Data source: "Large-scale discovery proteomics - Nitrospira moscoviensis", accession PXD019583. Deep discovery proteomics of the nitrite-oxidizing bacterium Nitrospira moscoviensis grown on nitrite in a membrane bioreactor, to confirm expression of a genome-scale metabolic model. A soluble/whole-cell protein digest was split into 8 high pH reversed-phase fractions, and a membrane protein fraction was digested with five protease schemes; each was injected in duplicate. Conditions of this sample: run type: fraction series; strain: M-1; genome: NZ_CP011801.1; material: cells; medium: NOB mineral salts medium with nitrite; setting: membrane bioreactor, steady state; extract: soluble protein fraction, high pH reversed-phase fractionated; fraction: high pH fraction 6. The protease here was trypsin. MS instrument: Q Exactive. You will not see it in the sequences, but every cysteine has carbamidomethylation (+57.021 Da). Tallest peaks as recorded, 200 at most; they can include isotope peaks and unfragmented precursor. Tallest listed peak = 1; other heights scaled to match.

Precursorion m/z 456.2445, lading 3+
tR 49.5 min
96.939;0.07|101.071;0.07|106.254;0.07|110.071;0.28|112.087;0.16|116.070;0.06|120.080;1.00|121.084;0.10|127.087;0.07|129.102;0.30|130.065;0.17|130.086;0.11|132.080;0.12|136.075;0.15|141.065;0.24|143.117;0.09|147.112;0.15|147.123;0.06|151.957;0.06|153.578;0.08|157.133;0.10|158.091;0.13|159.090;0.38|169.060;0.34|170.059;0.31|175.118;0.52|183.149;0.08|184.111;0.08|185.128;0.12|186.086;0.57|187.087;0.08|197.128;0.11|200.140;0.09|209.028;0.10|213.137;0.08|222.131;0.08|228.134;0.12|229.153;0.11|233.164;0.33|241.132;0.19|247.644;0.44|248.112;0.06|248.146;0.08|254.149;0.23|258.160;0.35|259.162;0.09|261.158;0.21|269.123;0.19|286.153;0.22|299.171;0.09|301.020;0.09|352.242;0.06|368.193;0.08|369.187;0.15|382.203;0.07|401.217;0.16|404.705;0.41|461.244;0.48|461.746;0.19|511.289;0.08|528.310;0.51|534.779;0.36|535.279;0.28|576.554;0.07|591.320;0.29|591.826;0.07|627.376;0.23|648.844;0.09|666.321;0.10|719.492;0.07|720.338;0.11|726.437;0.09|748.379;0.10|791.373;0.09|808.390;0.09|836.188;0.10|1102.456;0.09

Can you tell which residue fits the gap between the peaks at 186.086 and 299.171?
The observed gap, 113.085, agrees with the residue mass of leucine or isoleucine (L/I), 113.084.

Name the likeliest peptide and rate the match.
* ANLFLAAGDYRR: secure

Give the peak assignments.
112.087 (imm(R-NH3)) | 120.080 (imm(F)) | 121.084 (imm(F) iso1) | 136.075 (imm(Y)) | 157.133 (LA-CO internal) | 158.091 (a2+) | 169.060 (b2-NH3+) | 175.118 (y1+) | 185.128 (LA internal) | 186.086 (b2+) | 187.087 (b2+ iso1) | 200.140 (NL-CO internal) | 228.134 (NL internal) | 233.164 (LF-CO internal) | 247.644 (y3++) | 248.146 (y3++ iso1) | 261.158 (LF internal) | 299.171 (b3+) | 369.187 (y6++) | 404.705 (y7++) | 461.244 (y8++) | 461.746 (y8++ iso1) | 534.779 (y9++) | 535.279 (y9++ iso1) | 591.320 (y10++) | 591.826 (y10++ iso1) | 666.321 (y5+) | 720.338 (y6-NH3+) | 791.373 (y7-NH3+) | 808.390 (y7+)

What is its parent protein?
Tetratricopeptide repeat protein (NITMOv2_0142, A0A0K2G7J6), residues 41 to 52.

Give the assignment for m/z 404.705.
Identity of m/z 404.705: y7++ - the last 7 residues (AAGDYRR), charge 2+.